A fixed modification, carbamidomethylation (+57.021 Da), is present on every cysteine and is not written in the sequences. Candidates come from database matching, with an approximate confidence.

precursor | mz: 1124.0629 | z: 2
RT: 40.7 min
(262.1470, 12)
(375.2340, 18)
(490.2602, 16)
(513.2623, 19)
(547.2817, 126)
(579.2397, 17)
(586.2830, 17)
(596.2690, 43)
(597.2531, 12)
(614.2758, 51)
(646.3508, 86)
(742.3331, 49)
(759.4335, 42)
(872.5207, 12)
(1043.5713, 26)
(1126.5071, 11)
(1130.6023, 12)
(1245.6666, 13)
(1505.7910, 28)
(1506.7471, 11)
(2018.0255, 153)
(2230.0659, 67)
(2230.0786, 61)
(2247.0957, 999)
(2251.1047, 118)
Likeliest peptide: NDPSSIQGGFNSGNLLVGDISR, good
Chemical formula: C94H151N29O35 | Calculated mass: 2246.0927 Da | Mass error: +8.2 ppm | Explained intensity: 84% | Backbone bonds with an ion: 12 of 21 | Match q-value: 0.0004 | Species: Caulobacter vibrioides | Observed mass: 2246.111 Da | Specificity: one end was not made by the enzyme | Residues whose order the peaks leave open: N1-D2, P3-I6, G8-N11, G13-N14, S21-R22
Matched peaks:
(262.1470, 12) = y2
(375.2340, 18) = y3
(490.2602, 16) = y4
(513.2623, 19) = PSSIQ internal
(547.2817, 126) = y5
(579.2397, 17) = unknown
(586.2830, 17) = a6
(596.2690, 43) = b6-H2O
(597.2531, 12) = b6-NH3
(614.2758, 51) = b6
(646.3508, 86) = y6
(742.3331, 49) = b7
(759.4335, 42) = y7
(872.5207, 12) = y8
(1043.5713, 26) = y10
(1126.5071, 11) = unknown
(1130.6023, 12) = y11
(1245.6666, 13) = unknown
(1505.7910, 28) = unknown
(1506.7471, 11) = unknown
(2018.0255, 153) = y20
(2230.0659, 67) = unknown
(2230.0786, 61) = unknown
(2247.0957, 999) = parent
(2251.1047, 118) = unknown

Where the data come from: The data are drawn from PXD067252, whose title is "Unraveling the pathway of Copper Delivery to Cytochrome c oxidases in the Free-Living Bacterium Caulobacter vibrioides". The sample was obtained from Caulobacter vibrioides NA1000. Recorded for this sample: strain: NA1000; material: whole cells. For digestion, trypsin was used. Instrument: timsTOF Pro.